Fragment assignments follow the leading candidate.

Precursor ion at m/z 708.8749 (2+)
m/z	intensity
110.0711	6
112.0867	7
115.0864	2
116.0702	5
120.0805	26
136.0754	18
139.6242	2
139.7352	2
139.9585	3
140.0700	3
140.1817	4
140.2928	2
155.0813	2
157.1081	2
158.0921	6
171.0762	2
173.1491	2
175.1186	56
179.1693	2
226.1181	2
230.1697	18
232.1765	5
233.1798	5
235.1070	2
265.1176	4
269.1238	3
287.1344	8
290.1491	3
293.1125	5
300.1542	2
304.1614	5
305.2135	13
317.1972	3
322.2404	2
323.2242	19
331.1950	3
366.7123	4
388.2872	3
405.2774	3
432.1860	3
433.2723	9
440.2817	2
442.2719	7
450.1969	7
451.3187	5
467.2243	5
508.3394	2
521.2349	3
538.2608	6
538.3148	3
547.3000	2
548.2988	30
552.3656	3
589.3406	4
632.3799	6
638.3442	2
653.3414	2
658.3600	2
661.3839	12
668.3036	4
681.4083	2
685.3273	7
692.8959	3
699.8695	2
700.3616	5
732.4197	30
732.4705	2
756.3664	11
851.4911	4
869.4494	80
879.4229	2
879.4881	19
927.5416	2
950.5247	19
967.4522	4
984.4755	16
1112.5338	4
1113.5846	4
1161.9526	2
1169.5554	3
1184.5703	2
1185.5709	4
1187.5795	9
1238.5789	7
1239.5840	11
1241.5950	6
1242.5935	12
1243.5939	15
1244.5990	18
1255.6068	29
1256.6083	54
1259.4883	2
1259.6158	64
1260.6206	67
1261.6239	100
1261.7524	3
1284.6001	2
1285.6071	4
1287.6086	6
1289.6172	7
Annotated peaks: y1 +R = 175.1186 | y2 +Q(deam) = 304.1614 | y3 +Y = 467.2243 | y4 +A = 538.2608 | y5 +F = 685.3273 | y6 +A = 756.3664 | y7 +I = 869.4494 | y8 +D = 984.4755 | b1 +(tmtpro)-Q = 433.2723 | b2 +D = 548.2988 | b3 +I = 661.3839 | b4 +A = 732.4197 | b5 +F = 879.4881 | b6 +A = 950.5247 | b7 +Y = 1113.5846 | y1-H2O = 157.1081 | y1-NH3 = 158.0921 | y2-NH3 = 287.1344 | y3-NH3 = 450.1969 | y4-NH3 = 521.2349 | y5-NH3 = 668.3036 | y8-NH3 = 967.4522 | a1 = 405.2774 | a5 = 851.4911 | prec-H2O(2+) = 699.8695 | prec-NH3(2+) = 700.3616 | internal AFA = 290.1491 | internal DIA = 300.1542 | imm R-NH3 = 112.0867 | imm F = 120.0805 | imm Y = 136.0754 | tag ion = 305.2135
Peptide: (tmtpro)-QDIAFAYQ(deam)R [confident, 99%]
Modifications: a TMTpro tag on the N-terminus and deamidation on Q8; Chemical formula: C58[13C]7H98N14[15N]2O19; Share of listed intensity explained: 42%; Cleavages seen: 8 of 8; Residues whose order the peaks leave open: none

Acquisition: Species: Homo sapiens. The digesting enzyme was trypsin. Instrument = Orbitrap Exploris 480; fragmentation = HCD.